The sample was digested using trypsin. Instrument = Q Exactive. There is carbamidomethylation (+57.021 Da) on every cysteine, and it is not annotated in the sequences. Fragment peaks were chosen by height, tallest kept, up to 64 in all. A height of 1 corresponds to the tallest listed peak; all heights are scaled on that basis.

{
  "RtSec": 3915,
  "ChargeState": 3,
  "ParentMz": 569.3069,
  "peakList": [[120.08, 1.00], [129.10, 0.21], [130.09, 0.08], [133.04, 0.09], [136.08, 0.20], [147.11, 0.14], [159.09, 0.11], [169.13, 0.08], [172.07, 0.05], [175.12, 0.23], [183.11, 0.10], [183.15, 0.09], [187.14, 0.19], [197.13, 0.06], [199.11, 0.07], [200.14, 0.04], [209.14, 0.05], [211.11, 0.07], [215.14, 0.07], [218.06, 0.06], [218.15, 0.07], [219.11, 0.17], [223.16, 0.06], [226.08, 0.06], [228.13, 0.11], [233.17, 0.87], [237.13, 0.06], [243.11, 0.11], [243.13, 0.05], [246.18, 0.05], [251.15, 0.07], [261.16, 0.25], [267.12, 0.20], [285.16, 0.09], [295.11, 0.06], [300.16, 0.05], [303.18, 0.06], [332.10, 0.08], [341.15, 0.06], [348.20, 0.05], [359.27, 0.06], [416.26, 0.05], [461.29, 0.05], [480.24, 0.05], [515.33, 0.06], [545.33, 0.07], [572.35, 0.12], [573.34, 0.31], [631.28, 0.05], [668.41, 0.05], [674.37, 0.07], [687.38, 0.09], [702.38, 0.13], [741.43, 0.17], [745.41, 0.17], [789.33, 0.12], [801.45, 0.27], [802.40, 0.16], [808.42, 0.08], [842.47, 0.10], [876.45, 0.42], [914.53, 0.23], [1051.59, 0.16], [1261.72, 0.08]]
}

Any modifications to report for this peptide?
The answer is no.

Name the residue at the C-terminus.
Arginine, i.e. R.

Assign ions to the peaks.
y1 +R (175.12) | y5 (573.34) | y6 +E (702.38) | y7 +V (801.45) | y8 +L (914.53) | y9 +H (1051.59) | y11 +PL (1261.72) | b2 +IN (228.13) | b3 +G (285.16) | b2-NH3 (211.11) | a2 (200.14) | int NGC (332.10) | int PLH (348.20) | int PLHL (461.29) | imm. C(cam) (133.04)

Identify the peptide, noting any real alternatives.
1. INGCPLHLVEPSTLR: almost certain

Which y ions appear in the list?
y1, y5, y6, y7, y8, y9 and y11.